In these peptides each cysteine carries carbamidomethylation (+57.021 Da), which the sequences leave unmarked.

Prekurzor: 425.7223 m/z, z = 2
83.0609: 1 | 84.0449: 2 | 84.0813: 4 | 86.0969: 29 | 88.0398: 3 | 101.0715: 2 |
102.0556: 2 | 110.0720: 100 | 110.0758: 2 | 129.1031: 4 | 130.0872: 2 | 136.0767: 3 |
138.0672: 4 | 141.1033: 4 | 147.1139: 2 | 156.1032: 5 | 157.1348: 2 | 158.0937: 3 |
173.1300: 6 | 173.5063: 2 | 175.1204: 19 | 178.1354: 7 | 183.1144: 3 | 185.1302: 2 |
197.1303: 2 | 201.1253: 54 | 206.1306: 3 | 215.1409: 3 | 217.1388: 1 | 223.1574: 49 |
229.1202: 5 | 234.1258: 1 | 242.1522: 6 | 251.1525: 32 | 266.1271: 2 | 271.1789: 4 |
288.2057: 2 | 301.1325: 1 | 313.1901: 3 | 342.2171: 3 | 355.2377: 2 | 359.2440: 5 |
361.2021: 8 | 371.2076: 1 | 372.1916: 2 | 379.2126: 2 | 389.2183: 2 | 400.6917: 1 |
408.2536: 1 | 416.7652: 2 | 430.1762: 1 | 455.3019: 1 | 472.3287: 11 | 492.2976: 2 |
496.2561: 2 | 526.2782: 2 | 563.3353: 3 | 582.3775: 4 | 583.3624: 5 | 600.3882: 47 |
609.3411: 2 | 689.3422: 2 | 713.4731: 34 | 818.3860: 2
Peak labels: 84.0449 -> imm. E-H2O; 84.0813 -> imm. K-NH3; 86.0969 -> imm. L/I; 88.0398 -> a1; 101.0715 -> imm. Q; 102.0556 -> imm. E; 129.1031 -> y1-H2O; 130.0872 -> y1-NH3; 147.1139 -> y1; 201.1253 -> a2; 229.1202 -> b2
Best match: DIEFAQK (70%) / another sequence or form (30%)

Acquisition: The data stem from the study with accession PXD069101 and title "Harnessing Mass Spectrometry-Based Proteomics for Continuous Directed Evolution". Organism: Saccharomyces cerevisiae. Sample details: method: nano C18 LC, Orbitrap Fusion DDA, label-free. Digestion of the proteins employed trypsin. Method used for fragmentation: HCD.